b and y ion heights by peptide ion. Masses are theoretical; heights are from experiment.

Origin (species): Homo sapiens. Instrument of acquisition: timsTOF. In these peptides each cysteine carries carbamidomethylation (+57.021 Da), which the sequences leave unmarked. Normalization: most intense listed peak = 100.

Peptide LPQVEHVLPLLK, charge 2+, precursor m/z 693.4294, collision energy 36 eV
• 260.197 : 64% y2
• 339.203 : 36% b3
• 373.281 : 25% y3
• 438.271 : 37% b4
• 470.334 : 100% y4
• 567.314 : 62% b5
• 583.418 : 24% y5
• 682.486 : 35% y6
• 704.373 : 29% b6
• 803.441 : 67% b7
• 819.545 : 27% y7
• 916.525 : 63% b8
• 948.588 : 67% y8
• 1013.578 : 19% b9
• 1047.656 : 37% y9
• 1126.662 : 31% b10
• 1175.715 : 24% y10
• 1239.746 : 29% b11
• 1272.767 : 28% y11

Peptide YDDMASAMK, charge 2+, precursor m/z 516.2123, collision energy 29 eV
• 278.153 : 27% y2
• 279.098 : 29% b2
• 349.190 : 13% y3
• 394.124 : 78% b3
• 436.222 : 49% y4
• 507.260 : 38% y5
• 525.165 : 15% b4
• 596.202 : 33% b5
• 638.300 : 26% y6
• 753.327 : 60% y7
• 754.271 : 20% b7
• 868.354 : 100% y8
• 885.312 : 19% b8

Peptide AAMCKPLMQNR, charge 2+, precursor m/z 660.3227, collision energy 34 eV
• 274.122 : 37% b3
• 417.220 : 41% y3
• 434.153 : 39% b4
• 548.261 : 46% y4
• 562.248 : 32% b5
• 659.300 : 50% b6
• 661.345 : 89% y5
• 758.398 : 65% y6
• 886.493 : 100% y7
• 903.425 : 65% b8
• 1046.523 : 77% y8

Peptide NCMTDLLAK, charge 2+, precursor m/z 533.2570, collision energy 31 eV
• 218.150 : 12% y2
• 275.081 : 10% b2
• 331.234 : 33% y3
• 406.121 : 12% b3
• 444.318 : 31% y4
• 507.169 : 13% b4
• 559.345 : 37% y5
• 622.196 : 10% b5
• 660.393 : 100% y6
• 735.280 : 16% b6
• 791.433 : 52% y7
• 951.464 : 4% y8

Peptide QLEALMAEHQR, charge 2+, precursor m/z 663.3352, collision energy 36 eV
• 242.150 : 33% b2
• 371.193 : 74% b3
• 440.236 : 48% y3
• 442.230 : 68% b4
• 555.314 : 35% b5
• 569.279 : 61% y4
• 640.316 : 41% y5
• 686.354 : 30% b6
• 757.391 : 20% b7
• 771.357 : 100% y6
• 884.441 : 35% y7
• 886.434 : 28% b8
• 955.478 : 62% y8
• 1023.493 : 24% b9
• 1084.520 : 81% y9

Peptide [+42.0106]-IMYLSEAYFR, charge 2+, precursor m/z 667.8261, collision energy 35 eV
• 287.142 : 100% b2
• 450.206 : 50% b3
• 485.251 : 42% y3
• 556.288 : 61% y4
• 563.290 : 30% b4
• 685.330 : 79% y5
• 772.362 : 83% y6
• 885.446 : 54% y7
• 1048.510 : 56% y8
• 1179.550 : 85% y9

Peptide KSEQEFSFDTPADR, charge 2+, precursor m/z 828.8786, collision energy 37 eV
• 290.146 : 96% y2
• 345.177 : 31% b3
• 458.236 : 100% y4
• 473.235 : 68% b4
• 559.283 : 54% y5
• 602.278 : 87% b5
• 821.379 : 44% y7
• 836.378 : 53% b7
• 908.411 : 54% y8
• 983.447 : 46% b8
• 1055.479 : 46% y9
• 1098.474 : 39% b9

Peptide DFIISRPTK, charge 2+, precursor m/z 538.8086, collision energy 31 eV
• 263.103 : 24% b2
• 345.213 : 10% y3
• 376.187 : 24% b3
• 489.271 : 13% b4
• 501.314 : 22% y4
• 588.346 : 73% y5
• 701.430 : 100% y6
• 732.404 : 7% b6
• 814.515 : 37% y7
• 829.457 : 9% b7
• 930.504 : 12% b8

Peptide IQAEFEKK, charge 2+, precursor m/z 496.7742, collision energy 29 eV
• 242.150 : 71% b2
• 275.208 : 41% y2
• 404.250 : 18% y3
• 442.230 : 24% b4
• 551.319 : 63% y4
• 680.361 : 40% y5
• 718.341 : 17% b6
• 751.398 : 100% y6
• 846.436 : 16% b7
• 879.457 : 36% y7